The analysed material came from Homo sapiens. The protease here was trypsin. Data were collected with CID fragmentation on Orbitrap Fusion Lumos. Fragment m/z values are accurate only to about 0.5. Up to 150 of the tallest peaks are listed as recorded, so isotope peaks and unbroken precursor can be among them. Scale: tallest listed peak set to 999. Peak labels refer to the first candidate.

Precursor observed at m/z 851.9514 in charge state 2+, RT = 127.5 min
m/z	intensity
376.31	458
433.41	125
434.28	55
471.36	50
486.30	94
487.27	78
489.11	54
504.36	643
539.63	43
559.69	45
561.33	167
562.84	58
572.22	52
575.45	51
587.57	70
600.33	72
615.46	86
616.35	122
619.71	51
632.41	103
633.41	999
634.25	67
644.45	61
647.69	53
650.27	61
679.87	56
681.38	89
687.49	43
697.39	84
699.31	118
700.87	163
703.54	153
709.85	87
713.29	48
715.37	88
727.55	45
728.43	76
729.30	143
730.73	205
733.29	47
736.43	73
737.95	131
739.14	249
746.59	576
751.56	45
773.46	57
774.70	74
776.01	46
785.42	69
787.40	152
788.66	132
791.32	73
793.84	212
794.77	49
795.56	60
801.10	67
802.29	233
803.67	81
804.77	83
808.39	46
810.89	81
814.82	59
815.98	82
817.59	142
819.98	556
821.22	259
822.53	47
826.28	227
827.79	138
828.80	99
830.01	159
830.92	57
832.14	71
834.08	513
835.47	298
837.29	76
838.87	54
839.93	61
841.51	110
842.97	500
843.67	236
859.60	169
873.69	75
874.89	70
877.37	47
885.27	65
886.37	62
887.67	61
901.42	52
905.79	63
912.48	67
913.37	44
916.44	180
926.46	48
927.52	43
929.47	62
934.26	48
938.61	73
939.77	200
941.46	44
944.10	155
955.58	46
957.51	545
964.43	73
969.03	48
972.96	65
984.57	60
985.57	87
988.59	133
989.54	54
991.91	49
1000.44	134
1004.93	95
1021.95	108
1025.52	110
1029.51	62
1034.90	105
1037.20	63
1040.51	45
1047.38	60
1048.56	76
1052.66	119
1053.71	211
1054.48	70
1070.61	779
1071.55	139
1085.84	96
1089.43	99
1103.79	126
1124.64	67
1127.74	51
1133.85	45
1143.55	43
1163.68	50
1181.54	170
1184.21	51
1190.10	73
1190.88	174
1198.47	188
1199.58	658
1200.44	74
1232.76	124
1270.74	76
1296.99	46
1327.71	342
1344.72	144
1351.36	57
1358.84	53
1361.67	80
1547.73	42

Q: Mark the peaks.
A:
633.41 y3
1070.61 b9
1199.58 b10
504.36 y2
746.59 y4
957.51 b8
842.97 precursor-H2O++
376.31 y1
1327.71 b11
1181.54 b10-H2O
859.60 y5
1344.72 y9-NH3
1071.55 b9 iso1
988.59 y6
737.95 y10++
1103.79 y7
1232.76 y8
1052.66 b9-H2O
681.38 y9++
715.37 b6
615.46 y3-H2O
697.39 b6-H2O
1361.67 y9
1200.44 b10 iso1
600.33 b5
634.25 y3 iso1
929.47 a8
989.54 y6 iso1
471.36 b4

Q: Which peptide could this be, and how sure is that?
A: DLLEEDELLEQK(+229.16) (prob. 99%)

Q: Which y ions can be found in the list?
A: y1, y2, y3, y4, y5, y6, y7, y8, y9 and y10.

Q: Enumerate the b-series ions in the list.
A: b4, b5, b6, b8, b9, b10 and b11.

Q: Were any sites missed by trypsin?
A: It has none.